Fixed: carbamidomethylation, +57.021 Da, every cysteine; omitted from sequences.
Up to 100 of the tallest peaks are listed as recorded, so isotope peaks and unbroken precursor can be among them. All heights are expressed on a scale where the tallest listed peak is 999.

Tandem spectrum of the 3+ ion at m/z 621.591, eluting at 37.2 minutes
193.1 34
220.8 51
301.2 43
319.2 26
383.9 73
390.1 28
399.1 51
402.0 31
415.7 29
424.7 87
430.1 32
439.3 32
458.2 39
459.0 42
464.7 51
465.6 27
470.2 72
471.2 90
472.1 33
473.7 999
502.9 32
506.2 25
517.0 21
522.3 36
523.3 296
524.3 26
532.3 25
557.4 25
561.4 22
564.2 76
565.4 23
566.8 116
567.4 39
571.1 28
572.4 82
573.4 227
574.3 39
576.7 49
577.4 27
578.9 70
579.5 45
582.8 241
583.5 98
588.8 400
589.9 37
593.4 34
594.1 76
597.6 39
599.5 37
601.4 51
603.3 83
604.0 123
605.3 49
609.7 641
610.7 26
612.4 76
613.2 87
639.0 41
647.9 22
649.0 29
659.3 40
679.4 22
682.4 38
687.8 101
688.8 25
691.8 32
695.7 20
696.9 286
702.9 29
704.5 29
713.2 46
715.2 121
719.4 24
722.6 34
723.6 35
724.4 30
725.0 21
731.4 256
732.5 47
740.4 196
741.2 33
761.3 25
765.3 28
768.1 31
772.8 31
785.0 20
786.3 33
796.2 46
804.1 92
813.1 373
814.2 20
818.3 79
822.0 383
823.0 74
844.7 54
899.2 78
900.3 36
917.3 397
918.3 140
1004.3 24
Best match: GYYSPYSVSGSGSTAGS[Phospho]R
How sure: 55%
Other possibilities: GYYSPYSVSGSGS[Phospho]TAGSR - 20%; GYYSPYSVSGSGST[Phospho]AGSR - 20%
The site of the modification is ambiguous.
Protein: Plectin (Plec, Q9QXS1)
Annotated peaks (top candidate):
y3-H3PO4	301.2
y3	399.1
y10-H3PO4^2	424.7
y4	470.2
b4	471.2
b4 M+1	472.1
y10^2	473.7
y11^2	523.3
y12^2	566.8
parent-H3PO4^3	588.8
b12^2	603.3
y14-H2O^2	687.8
y14^2	696.9
y7	715.2
b6 or y15-H2O^2	731.4
y15^2	740.4
b7	818.3
y16^2	822.0
b8	917.3
b8 M+1	918.3
b9	1004.3

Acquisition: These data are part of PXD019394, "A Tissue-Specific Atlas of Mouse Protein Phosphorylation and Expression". The analysed material came from Mus musculus. Recorded for this sample: run type: fraction series; material: testis; extract: phosphopeptides, SCX-IMAC enrichment; fraction: 4. The peptides come from proteins digested with trypsin. Fragmentation by CID; spectra measured on LTQ Orbitrap. Fragment masses are of low resolution, good to about 0.5 m/z.